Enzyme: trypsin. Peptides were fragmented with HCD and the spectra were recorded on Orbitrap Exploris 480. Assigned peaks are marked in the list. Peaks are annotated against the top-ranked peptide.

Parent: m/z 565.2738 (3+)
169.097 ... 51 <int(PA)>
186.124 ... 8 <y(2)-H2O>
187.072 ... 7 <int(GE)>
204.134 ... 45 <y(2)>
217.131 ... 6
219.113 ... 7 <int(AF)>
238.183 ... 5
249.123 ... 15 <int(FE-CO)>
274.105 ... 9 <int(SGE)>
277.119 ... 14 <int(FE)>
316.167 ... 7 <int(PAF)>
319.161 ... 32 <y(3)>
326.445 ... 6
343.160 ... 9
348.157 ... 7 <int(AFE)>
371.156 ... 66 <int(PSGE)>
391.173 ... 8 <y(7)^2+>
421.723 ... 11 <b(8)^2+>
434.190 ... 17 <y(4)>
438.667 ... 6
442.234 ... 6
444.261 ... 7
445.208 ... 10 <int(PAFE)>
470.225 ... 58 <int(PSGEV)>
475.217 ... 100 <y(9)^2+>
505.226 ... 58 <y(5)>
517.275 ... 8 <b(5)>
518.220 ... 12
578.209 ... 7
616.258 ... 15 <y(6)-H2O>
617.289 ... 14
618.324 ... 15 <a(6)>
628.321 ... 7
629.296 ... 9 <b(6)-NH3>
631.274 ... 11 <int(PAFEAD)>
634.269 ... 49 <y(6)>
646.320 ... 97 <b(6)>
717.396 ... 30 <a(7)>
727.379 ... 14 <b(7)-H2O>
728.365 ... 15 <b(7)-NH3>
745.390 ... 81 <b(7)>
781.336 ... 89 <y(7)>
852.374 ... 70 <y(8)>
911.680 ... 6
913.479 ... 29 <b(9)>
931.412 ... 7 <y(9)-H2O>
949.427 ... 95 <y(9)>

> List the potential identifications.
KFPSGEVPAFEADDGK
How sure: almost certain, 99%

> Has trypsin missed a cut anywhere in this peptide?
Yes; the enzyme missed 1, after K1.

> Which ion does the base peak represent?
That peak, m/z 475.217, is y(9)^2+: the last 9 residues (PAFEADDGK), charge 2+.

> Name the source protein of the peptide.
Elongation factor 1-gamma (RvY_09564-1, A0A1D1VEB3, Ramazzottius varieornatus), residues 53 to 68.

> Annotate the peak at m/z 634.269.
You are looking at y(6) at m/z 634.269, which corresponds to the last 6 residues (EADDGK), charge 1+.